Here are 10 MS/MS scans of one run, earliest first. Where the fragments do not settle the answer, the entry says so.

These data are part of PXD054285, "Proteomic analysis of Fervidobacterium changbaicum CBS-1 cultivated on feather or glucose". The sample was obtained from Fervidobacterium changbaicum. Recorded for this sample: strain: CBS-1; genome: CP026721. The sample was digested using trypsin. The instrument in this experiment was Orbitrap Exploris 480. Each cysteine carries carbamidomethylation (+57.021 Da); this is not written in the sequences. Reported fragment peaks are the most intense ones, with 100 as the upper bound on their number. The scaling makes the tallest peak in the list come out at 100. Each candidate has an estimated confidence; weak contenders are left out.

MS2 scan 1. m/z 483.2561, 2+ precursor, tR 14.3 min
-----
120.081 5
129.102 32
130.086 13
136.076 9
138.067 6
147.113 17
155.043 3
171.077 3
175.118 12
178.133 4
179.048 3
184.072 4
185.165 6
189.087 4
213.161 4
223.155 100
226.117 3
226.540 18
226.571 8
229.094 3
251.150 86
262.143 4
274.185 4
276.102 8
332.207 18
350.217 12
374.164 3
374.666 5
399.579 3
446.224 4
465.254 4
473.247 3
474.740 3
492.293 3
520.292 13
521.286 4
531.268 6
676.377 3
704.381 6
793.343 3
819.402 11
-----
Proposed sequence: RVTYPSDK (35%) or other (65%)
Observed mass: 964.498 Da
Labelled peaks: 129.10 -> y1-H2O | 130.09 -> y1-NH3 | 136.08 -> imm. Y | 147.11 -> y1 | 262.14 -> y2 | 446.22 -> y4 | 474.74 -> precursor-NH3(2+) | 492.29 -> a4 | 520.29 -> b4 | 676.38 -> a6 | 704.38 -> b6 | 819.40 -> b7

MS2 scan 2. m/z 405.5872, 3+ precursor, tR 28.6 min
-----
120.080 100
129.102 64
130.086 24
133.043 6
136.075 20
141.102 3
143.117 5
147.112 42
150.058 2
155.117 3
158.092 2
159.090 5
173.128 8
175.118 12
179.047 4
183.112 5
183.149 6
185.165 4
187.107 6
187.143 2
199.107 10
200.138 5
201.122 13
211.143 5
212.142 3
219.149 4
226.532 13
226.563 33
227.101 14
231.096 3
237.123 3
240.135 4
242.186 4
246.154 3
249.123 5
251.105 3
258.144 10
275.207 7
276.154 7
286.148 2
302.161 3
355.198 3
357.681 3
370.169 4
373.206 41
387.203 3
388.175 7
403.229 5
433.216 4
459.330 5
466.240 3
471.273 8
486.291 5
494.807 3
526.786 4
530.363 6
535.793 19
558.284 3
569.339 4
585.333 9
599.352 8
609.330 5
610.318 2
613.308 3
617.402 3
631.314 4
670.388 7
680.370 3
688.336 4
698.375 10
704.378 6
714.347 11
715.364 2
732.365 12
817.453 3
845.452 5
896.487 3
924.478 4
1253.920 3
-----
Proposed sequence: unassigned
Observed mass: 1213.740 Da

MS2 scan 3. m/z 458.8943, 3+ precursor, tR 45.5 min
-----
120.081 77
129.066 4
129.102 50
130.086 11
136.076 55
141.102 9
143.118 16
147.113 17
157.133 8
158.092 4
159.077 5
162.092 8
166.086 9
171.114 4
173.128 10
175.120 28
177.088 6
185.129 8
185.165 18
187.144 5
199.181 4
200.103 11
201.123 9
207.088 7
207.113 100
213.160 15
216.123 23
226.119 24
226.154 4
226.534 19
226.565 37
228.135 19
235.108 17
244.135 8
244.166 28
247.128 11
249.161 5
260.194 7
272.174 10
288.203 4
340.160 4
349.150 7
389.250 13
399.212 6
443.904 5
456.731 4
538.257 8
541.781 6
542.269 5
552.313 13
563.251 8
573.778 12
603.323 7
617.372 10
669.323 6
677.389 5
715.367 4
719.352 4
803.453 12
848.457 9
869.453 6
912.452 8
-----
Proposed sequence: FDKDGPYYTLR (95%)
Elemental formula: C64H91N15O19
Explained intensity: 26%
Observed mass: 1373.661 Da
Labelled peaks: 120.08 -> imm. F | 136.08 -> imm. Y | 158.09 -> y1-NH3 | 175.12 -> y1 | 235.11 -> a2 | 288.20 -> y2 | 389.25 -> y3 | 552.31 -> y4 | 563.25 -> b5 | 715.37 -> y5 | 869.45 -> y7

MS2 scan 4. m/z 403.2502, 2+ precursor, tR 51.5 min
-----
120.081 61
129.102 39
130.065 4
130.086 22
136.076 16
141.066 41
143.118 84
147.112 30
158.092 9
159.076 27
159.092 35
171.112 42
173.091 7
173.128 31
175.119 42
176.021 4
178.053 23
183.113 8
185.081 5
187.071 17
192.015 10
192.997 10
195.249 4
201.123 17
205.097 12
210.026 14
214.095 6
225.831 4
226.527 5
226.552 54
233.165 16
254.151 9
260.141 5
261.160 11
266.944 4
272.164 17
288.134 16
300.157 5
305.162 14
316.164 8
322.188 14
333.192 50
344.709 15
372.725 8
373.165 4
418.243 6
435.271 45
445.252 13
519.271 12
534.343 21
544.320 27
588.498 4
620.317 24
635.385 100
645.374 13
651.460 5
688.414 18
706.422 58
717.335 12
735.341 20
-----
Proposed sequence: none found
Observed mass: 804.486 Da

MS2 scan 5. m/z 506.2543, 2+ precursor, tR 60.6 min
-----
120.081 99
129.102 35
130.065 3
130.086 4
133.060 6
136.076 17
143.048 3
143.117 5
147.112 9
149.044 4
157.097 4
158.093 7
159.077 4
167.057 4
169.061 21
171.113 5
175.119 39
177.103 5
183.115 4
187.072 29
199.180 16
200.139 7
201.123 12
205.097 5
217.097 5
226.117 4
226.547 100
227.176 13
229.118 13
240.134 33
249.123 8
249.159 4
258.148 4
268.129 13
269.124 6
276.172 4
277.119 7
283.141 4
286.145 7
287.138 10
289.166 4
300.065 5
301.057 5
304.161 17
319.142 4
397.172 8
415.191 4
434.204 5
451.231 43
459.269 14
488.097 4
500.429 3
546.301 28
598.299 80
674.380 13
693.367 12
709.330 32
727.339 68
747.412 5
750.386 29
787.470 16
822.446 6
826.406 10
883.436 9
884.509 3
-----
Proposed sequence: not identified
Observed mass: 1010.494 Da

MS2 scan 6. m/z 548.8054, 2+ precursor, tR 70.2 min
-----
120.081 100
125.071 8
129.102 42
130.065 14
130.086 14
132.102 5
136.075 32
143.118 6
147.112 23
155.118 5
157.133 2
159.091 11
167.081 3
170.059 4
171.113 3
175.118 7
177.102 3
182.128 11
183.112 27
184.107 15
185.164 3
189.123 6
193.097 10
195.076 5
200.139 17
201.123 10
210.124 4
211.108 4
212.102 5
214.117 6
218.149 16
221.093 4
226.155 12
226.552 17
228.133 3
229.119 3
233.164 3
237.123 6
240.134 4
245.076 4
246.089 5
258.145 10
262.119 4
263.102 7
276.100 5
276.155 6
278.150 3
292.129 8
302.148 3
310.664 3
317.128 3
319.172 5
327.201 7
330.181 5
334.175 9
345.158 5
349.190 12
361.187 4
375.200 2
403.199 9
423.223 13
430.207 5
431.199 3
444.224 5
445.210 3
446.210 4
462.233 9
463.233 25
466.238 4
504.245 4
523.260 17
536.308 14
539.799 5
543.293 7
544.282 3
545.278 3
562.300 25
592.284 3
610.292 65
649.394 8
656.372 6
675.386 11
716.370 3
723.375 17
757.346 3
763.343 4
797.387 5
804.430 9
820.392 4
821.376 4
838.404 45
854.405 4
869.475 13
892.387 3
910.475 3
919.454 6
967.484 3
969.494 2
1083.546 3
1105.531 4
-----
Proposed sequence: QVGYILFEK (95%)
Elemental formula: C53H81N11O14
Explained intensity: 36%
Observed mass: 1095.596 Da
Labelled peaks: 120.08 -> imm. F | 129.10 -> y1-H2O | 130.09 -> y1-NH3 | 136.08 -> imm. Y | 147.11 -> y1 | 200.14 -> a2 | 210.12 -> b2-H2O | 211.11 -> b2-NH3 | 228.13 -> b2 | 258.15 -> y2-H2O | 276.16 -> y2 | 334.18 -> GYI internal | 423.22 -> y3 | 430.21 -> b4-H2O | 536.31 -> y4 | 539.80 -> precursor-H2O(2+) | 543.29 -> b5-H2O | 649.39 -> y5 | 656.37 -> b6-H2O | 804.43 -> b7-NH3 | 869.48 -> y7
Likely co-fragmented peptide: NPPKTWDELVNMAK, 3+, precursor 548.28. Ions: 212.10 -> b2 | 218.15 -> y2 | 349.19 -> y3 | 463.23 -> y4 | 562.30 -> y5 | 675.39 -> y6 | 919.45 -> y8 | 1105.53 -> y9

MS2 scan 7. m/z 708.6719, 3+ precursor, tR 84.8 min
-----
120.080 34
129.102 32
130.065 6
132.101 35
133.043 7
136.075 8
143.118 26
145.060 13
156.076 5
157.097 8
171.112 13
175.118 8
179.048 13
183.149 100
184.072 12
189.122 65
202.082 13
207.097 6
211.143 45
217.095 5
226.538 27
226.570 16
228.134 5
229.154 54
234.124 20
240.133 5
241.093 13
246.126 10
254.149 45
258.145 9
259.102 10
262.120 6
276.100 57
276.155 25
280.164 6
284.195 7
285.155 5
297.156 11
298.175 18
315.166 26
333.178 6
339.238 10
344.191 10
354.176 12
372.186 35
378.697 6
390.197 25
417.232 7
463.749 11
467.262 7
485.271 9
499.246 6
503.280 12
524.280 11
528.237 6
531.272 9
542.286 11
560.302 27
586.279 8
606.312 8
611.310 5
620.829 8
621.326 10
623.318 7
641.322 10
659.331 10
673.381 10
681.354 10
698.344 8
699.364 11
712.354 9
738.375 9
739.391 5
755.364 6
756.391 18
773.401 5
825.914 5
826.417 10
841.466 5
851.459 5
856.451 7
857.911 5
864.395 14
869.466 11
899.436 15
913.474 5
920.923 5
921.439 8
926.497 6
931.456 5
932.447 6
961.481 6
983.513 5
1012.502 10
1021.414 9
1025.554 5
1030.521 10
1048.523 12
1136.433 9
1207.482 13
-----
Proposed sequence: no confident match
Observed mass: 2122.994 Da

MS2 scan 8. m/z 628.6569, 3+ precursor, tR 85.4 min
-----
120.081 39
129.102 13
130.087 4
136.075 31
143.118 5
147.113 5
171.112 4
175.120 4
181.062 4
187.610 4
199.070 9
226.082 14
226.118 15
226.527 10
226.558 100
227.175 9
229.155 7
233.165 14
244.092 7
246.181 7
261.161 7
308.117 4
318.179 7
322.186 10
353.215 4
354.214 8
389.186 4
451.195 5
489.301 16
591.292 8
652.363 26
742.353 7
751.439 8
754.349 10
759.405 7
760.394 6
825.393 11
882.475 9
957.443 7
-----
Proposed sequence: ENPQKYLEMVYGSVVK (90%)
Elemental formula: C85H134N20O26S
Explained intensity: 37%
Observed mass: 1882.949 Da
Labelled peaks: 129.10 -> y1-H2O | 130.09 -> y1-NH3 | 136.08 -> imm. Y | 147.11 -> y1 | 226.08 -> b2-H2O | 229.16 -> y2-NH3 | 244.09 -> b2 | 246.18 -> y2 | 354.21 -> PQK internal | 451.20 -> b4-H2O | 489.30 -> y5 | 652.36 -> y6 | 742.35 -> b6-H2O | 751.44 -> y7 | 759.41 -> PQKYLE internal | 882.48 -> y8

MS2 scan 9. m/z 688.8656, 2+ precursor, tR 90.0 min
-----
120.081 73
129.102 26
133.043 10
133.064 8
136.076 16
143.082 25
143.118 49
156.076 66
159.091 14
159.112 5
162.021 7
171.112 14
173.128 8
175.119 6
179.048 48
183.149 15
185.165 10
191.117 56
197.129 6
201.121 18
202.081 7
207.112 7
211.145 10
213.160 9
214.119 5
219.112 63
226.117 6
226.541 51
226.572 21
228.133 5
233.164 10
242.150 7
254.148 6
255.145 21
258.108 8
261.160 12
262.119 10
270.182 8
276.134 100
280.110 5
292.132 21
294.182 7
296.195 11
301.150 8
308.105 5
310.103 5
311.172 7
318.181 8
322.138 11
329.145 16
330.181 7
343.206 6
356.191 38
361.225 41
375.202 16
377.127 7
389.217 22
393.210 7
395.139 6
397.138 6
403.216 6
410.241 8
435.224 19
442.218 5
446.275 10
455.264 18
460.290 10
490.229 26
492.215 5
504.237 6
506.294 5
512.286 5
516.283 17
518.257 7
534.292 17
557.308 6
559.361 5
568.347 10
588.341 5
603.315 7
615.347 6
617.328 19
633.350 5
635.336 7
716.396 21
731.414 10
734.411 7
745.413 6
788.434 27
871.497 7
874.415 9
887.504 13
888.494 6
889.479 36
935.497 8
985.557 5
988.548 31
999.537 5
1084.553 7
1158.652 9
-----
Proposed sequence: unidentified
Observed mass: 1375.717 Da

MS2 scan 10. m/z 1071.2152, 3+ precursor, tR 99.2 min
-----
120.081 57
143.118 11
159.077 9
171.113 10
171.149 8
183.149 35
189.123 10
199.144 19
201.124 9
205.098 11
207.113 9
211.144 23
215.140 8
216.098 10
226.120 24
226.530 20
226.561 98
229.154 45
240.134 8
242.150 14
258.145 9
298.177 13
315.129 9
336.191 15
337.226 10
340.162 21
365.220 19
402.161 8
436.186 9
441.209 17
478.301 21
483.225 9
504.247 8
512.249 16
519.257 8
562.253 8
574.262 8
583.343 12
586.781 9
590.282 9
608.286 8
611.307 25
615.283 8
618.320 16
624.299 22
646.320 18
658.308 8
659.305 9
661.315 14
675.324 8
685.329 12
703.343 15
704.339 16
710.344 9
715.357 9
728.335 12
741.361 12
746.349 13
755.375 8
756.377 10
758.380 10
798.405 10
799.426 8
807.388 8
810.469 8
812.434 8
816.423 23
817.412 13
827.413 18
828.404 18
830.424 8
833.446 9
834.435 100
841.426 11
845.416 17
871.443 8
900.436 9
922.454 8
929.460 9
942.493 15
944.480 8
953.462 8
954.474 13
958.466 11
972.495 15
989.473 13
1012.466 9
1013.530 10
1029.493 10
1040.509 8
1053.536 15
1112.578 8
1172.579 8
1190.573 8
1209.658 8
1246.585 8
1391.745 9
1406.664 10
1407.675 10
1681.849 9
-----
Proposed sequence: FGADIVVGEGQSLGVTPNFGGPGIGFFTTLEK (60%) or other (40%)
Observed mass: 3210.624 Da
Labelled peaks: 120.08 -> imm. F | 205.10 -> b2 | 258.15 -> y2-H2O | 504.25 -> b5 | 841.43 -> y16(2+) | 942.49 -> y8 | 1112.58 -> y10 | 1209.66 -> y11 | 1681.85 -> y16